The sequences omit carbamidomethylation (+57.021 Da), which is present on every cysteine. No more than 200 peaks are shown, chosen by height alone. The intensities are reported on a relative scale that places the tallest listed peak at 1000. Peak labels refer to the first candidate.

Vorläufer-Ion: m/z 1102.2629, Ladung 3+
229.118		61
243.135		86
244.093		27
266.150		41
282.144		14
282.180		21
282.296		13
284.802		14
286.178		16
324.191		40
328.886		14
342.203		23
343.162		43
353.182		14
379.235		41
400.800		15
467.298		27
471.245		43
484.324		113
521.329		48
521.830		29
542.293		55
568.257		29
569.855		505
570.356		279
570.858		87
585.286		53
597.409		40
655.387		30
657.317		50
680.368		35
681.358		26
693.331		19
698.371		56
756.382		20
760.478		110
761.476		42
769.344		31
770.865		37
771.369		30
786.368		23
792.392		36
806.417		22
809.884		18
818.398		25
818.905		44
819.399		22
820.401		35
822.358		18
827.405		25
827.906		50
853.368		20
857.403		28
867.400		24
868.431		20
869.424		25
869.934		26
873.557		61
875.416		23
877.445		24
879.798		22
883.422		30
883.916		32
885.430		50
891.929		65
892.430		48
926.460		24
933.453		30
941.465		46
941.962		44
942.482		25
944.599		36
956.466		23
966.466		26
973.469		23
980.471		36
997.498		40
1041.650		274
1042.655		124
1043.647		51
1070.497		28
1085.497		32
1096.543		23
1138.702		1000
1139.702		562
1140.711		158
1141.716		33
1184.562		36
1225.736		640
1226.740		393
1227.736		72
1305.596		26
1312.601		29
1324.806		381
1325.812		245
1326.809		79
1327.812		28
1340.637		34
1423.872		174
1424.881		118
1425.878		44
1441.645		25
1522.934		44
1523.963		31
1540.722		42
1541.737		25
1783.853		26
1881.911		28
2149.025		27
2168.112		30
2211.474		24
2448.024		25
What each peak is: 484.324 y4+ | 597.409 y5+ +L | 760.478 y6+ +Y | 873.557 y7+ +L | 944.599 y8+ +A | 1041.650 y9+ +P | 521.329 y9++ | 1138.702 y10+ +P | 569.855 y10++ | 1225.736 y11+ +S | 1324.806 y12+ +V | 1423.872 y13+ +V | 1522.934 y14+ +V | 243.135 b2+ +EI | 342.203 b3+ +V | 471.245 b4+ +E | 585.286 b5+ +N | 698.371 b6+ +L | 926.460 b8+ +NN | 997.498 b9+ +A | 1340.637 b12+ +DLD | 827.405 b15++ +KNA | 891.929 b16++ +E | 1881.911 b17+ +V | 941.465 b17++ | 467.298 y4-NH3+ | 324.191 b3-H2O+ | 568.257 b5-NH3+ | 680.368 b6-H2O+ | 980.471 b9-NH3+ | 818.398 b15-H2O++ | 818.905 b15-NH3++ | 883.422 b16-NH3++ | 229.118 int(VE) | 244.093 int(EN) | 266.150 int(PPA) | 282.144 int(SPP) | 282.180 int(PAL) | 286.178 int(VVS) | 343.162 int(VEN) | 353.182 int(SPPA) | 379.235 int(PPAL) | 655.387 int(PPALYL) | 521.830 y9++ 13C | 570.356 y10++ 13C | 570.858 y10++ 13C2 | 761.476 y6+ 13C | 892.430 b16++ 13C | 941.962 b17++ 13C | 1042.655 y9+ 13C | 1139.702 y10+ 13C | 1140.711 y10+ 13C2 | 1141.716 y10+ 13C3 | 1226.740 y11+ 13C | 1227.736 y11+ 13C2 | 1325.812 y12+ 13C | 1326.809 y12+ 13C2 | 1327.812 y12+ 13C3 | 1424.881 y13+ 13C | 1425.878 y13+ 13C2
Top hit: EIVENLNNADLDKNAEVVVSPPALYLPLVR
Confidence in the match: 0.99
PTMs: none | Molecular formula: C148H242N38O47 | Precursor error: -1.4 ppm | Share of listed intensity explained: 83% | Backbone bonds with an ion: 20 of 29 | Organism: Gibberella zeae | Residues whose order the peaks leave open: E1-I2, D10-D12, K13-A15, P27-R30

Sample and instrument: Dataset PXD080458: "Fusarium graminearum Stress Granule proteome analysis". In terms of species, the sample is from Fusarium graminearum. The sample: extract: stress granule-enriched fraction. The sample was digested using trypsin. Recorded on Q Exactive.